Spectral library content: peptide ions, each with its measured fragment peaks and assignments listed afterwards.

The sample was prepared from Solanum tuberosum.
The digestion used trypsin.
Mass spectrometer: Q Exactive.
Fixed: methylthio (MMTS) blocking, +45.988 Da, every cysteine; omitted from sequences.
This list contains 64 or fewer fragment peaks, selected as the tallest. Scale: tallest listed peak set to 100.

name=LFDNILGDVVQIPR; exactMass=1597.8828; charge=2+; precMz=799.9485
mass/charge;I (%);assignment
120.082;40;F immonium
154.158;4;
155.122;2;
175.120;9;y1
183.113;12;
185.063;3;
199.173;3;
200.141;10;
202.081;4;int(DN-CO)
212.099;3;
227.175;4;int(IL)
228.138;12;
230.078;23;int(DN)
233.165;42;a2
255.146;11;y2-NH3
261.160;23;b2
263.100;6;int(FD)
272.170;48;y2
298.141;4;
301.228;7;
313.162;2;
315.167;5;
324.191;2;
325.160;2;
327.197;3;
329.222;6;
332.124;2;
341.219;5;int(NIL)
343.162;19;int(DNI)
349.161;2;
357.207;2;
371.190;4;int(GDVV)
376.185;15;b3
377.151;23;
385.249;16;
411.223;6;
427.202;3;
439.219;6;
444.251;3;
445.208;18;
456.240;7;
462.235;13;a4
473.204;9;b4-NH3
484.280;2;
490.230;26;b4
496.264;3;
499.251;3;
513.321;12;
540.279;2;
558.292;23;
575.319;12;a5
586.288;9;b5-NH3
603.313;16;b5
612.390;14;
671.376;4;
699.371;2;b6-NH3
711.450;37;y6
826.477;14;y7
883.499;87;y8
996.584;100;y9
1006.569;5;
1109.667;10;y10
1223.712;7;y11
1338.737;12;y12
Match probability: 0.99

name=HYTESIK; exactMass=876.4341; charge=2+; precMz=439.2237
mass/charge;I (%);assignment
101.082;4;
102.058;3;
110.073;100;H immonium
129.102;37;y1-H2O
130.088;46;y1-NH3
136.076;17;Y immonium
138.068;5;
147.114;42;y1
159.096;2;
173.129;3;
175.120;3;
181.064;2;
198.088;2;
199.101;4;
225.098;4;
226.083;2;
227.104;5;
228.115;4;
231.098;3;int(TE)
237.124;3;int(YT-CO)
240.130;2;
247.108;3;int(YT-H2O)
256.109;2;
258.145;2;
260.197;5;y2
265.119;5;int(YT)
273.135;27;a2
276.156;2;
300.119;5;int(TES-H2O)
301.130;39;b2
318.130;5;int(TES)
340.141;7;
344.125;4;
347.230;8;y3
366.157;2;
373.209;17;
376.149;2;
388.160;2;
402.151;5;
413.205;2;
430.222;2;parent-H2O++
431.209;2;
445.174;4;
463.183;6;
471.195;2;
473.165;2;
474.258;3;
476.272;2;y4
481.193;3;int(YTES)
489.208;3;
513.209;2;b4-H2O
531.220;9;b4
566.281;2;
572.244;2;
577.320;11;y5
582.230;3;
590.257;3;a5
600.241;16;b5-H2O
618.250;12;b5
685.326;2;
703.338;2;
713.325;4;b6-H2O
722.369;2;y6-H2O
740.382;16;y6
Match probability: 0.99

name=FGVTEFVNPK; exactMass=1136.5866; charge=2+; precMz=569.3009
mass/charge;I (%);assignment
101.092;2;
102.060;3;
103.056;4;
110.071;4;
115.082;2;
120.082;100;F immonium
129.102;17;y1-H2O
130.076;5;
132.081;2;
136.077;5;
147.110;10;
157.106;5;
158.089;3;
159.087;2;
173.126;6;
175.119;8;
177.103;15;a2
183.120;4;
185.121;3;
187.101;2;
191.062;6;
201.121;7;int(VT)
203.102;5;
205.098;43;b2
213.097;3;
214.121;2;int(VN)
215.119;3;
219.150;3;int(FV-CO)
226.154;8;y2-H2O
231.100;14;
240.132;4;int(GVT-H2O)
244.166;37;y2
247.145;3;int(FV)
249.124;2;int(EF-CO)
258.145;4;int(GVT)
259.130;8;
277.120;3;int(EF)
296.162;2;
304.160;6;
313.185;4;
341.182;13;y3-NH3
358.209;22;y3
361.185;6;int(FVN)
362.180;4;
369.177;3;
378.167;11;int(TEF)
387.200;3;b4-H2O
440.253;2;y4-NH3
449.240;2;
457.277;8;y4
477.235;5;int(VTEF)
516.245;2;b5-H2O
526.278;18;
534.256;2;b5
552.257;6;
591.275;3;
604.345;18;y5
715.375;2;y6-H2O
719.350;4;
733.387;14;y6
832.434;3;
834.436;31;y7
933.505;4;y8
990.525;10;y9
Match probability: 0.99

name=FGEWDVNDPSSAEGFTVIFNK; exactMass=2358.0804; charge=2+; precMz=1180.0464
mass/charge;I (%);assignment
102.056;25;E immonium
110.073;28;
120.082;99;F immonium
126.057;20;
129.100;97;
130.073;52;
136.077;34;
138.056;58;
147.111;53;y1
157.101;18;
159.091;99;W immonium
168.066;30;
173.123;43;
175.112;16;
177.100;17;a2
183.131;20;
185.121;27;
186.084;16;
187.093;59;
199.117;17;
201.121;56;
204.090;44;
205.098;64;b2
213.126;16;
215.122;23;
217.104;32;
226.120;33;
227.128;16;
229.114;17;
233.149;16;
244.130;36;y2-NH3
259.107;20;
261.153;85;y2
272.136;21;
285.111;22;
288.135;16;
298.123;18;
302.115;50;int(WD)
316.138;19;
329.152;17;
334.140;89;b3
373.165;26;
401.184;18;int(WDV)
408.226;100;y3
413.150;18;
431.226;41;
488.179;26;int(GEWD)
492.224;19;a4
520.220;26;b4
521.301;76;y4
546.284;17;
589.240;28;
617.233;26;b5-H2O
620.373;25;y5
635.245;55;b5
689.302;17;
721.426;29;y6
734.311;21;b6
746.406;30;
759.324;16;
859.498;30;
925.517;26;y8
1059.608;26;
1396.711;58;y13
Match probability: 0.98